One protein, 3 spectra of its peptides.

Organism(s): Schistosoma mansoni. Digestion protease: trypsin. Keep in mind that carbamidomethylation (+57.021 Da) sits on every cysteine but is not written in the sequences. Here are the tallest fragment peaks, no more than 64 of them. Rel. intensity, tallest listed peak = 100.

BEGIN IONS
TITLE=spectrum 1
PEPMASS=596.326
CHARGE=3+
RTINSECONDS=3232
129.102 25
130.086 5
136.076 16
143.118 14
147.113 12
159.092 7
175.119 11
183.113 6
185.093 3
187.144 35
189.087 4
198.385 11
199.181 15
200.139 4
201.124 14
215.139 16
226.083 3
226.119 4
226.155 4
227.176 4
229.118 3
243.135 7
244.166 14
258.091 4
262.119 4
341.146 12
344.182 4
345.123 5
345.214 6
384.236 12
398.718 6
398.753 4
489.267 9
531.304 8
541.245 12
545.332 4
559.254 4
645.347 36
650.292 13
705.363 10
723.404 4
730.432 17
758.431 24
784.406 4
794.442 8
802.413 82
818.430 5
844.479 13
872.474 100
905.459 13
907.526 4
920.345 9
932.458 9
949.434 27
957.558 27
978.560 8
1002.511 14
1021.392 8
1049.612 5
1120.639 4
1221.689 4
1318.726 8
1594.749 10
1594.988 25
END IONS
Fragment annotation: y1-H2O at 129.102 | y1-NH3 at 130.086 | y1 at 147.113 | y2-H2O at 226.155 | y2 at 244.166 | y6-H2O^2+ at 344.182 | internal PCS at 345.123 | y3 at 345.214 | b3 at 384.236 | b4 at 531.304 | y5 at 545.332 | internal PCSIT at 559.254 | b5 at 645.347 | y6 at 705.363 | a6 at 730.432 | b6 at 758.431 | y7-H2O at 784.406 | y7 at 802.413 | a7 at 844.479 | b7 at 872.474
Leading candidate: RVQFNLNIPCSITPK (very high)
Looks chimeric with: TITLEVEPSDTIENVK, 3+, precursor 596.65. Ions: b2 at 215.139 | y4 at 489.267 | y7 at 818.430 | y8 at 905.459 | y9 at 1002.511

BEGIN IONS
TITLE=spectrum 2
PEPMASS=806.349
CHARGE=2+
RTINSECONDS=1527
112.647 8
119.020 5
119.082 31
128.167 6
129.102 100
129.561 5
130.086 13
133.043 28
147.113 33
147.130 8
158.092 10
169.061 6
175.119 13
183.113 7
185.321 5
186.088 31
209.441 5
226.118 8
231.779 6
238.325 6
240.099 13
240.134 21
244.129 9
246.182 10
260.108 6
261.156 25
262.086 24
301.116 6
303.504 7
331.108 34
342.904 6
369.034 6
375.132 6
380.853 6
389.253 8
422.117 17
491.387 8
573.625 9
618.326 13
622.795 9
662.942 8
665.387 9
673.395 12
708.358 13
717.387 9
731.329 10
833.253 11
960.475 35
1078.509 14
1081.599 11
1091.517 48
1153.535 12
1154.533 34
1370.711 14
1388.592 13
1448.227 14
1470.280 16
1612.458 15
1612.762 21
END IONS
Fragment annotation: y1-H2O at 129.102 | y1-NH3 at 130.086 | immonium C(cam) at 133.043 | y1 at 147.113 | y2-NH3 at 244.129 | internal MGA at 260.108 | y2 at 261.156 | b2 at 262.086 | internal MGAD at 375.132 | y3 at 389.253 | b3 at 422.117 | y6 at 618.326 | y7 at 717.387 | y10 at 960.475 | y11 at 1091.517
Leading candidate: TCCVMGADVGGDKNK (very high)

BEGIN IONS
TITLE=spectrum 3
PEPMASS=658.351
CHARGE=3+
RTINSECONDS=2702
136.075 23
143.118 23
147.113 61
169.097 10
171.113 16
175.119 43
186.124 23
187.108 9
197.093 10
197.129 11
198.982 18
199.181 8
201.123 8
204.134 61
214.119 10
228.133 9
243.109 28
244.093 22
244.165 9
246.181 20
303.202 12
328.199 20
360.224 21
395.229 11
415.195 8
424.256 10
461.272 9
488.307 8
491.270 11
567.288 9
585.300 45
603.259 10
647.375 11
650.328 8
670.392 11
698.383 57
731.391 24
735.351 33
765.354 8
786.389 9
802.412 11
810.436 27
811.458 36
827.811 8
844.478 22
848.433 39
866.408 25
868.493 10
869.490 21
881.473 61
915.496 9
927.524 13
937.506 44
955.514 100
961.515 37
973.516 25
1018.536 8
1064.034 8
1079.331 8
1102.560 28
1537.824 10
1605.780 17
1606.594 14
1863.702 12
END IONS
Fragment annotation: immonium Y at 136.075 | internal LG-CO at 143.118 | y1 at 147.113 | internal LG at 171.113 | y2-H2O at 186.124 | y2-NH3 at 187.108 | internal VT at 201.123 | y2 at 204.134 | internal GVG at 214.119 | y3 at 303.202 | y4 at 360.224 | b3 at 415.195 | y5 at 461.272 | b5-H2O at 567.288 | b5 at 585.300 | y7 at 647.375 | a6 at 670.392 | b6 at 698.383 | y8 at 810.436 | b8 at 868.493 | y9 at 881.473 | a9 at 927.524 | b9-H2O at 937.506 | b9 at 955.514 | y10 at 1018.536
Leading candidate: REELGLIGSHAYSVTGVGK (very high)

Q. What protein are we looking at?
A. Calpain catalytic domain-containing protein (A0A5K4F2L7).

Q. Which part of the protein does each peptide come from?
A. RVQFNLNIPCSITPK (53-67), TCCVMGADVGGDKNK (336-350), REELGLIGSHAYSVTGVGK (352-370).

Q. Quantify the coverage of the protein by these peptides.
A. Of the 803 residues in the protein, the peptides cover 49, or 6%.